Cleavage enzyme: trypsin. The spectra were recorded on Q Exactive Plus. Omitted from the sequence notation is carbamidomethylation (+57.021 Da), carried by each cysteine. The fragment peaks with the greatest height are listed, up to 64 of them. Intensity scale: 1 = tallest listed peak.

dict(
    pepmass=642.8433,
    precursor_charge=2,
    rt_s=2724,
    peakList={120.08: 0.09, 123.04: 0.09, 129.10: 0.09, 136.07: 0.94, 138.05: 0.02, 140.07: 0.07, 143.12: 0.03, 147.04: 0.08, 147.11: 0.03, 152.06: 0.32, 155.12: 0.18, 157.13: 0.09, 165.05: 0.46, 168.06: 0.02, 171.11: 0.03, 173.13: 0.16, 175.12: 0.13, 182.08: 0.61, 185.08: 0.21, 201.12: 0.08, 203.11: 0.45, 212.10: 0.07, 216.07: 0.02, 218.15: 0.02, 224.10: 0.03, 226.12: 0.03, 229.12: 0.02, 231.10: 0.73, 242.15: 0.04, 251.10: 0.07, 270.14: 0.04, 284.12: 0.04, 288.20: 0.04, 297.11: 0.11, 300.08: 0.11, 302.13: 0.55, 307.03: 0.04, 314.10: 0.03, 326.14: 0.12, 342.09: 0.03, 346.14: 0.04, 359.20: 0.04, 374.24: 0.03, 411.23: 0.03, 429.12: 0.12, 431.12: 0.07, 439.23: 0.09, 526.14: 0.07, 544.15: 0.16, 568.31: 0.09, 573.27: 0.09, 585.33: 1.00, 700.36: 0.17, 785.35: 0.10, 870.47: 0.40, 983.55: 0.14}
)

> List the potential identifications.
TEALGIDPNNIK - 99%

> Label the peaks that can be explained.
129.10 = y1-H2O; 143.12 = internal LG-CO; 147.11 = y1; 171.11 = internal LG; 203.11 = a2; 212.10 = internal PN; 229.12 = internal ID; 231.10 = b2; 242.15 = internal ALG; 284.12 = b3-H2O; 302.13 = b3; 326.14 = internal PNN; 374.24 = y3; 439.23 = internal PNNI; 568.31 = y5-NH3; 700.36 = b7; 870.47 = y8; 983.55 = y9

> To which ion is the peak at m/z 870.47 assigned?
m/z 870.47 = y8; the last 8 residues (GIDPNNIK), charge 1+.

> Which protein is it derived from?
DnaJ homolog subfamily C member 7 (DNAJC7, Q99615), residues 280 to 291.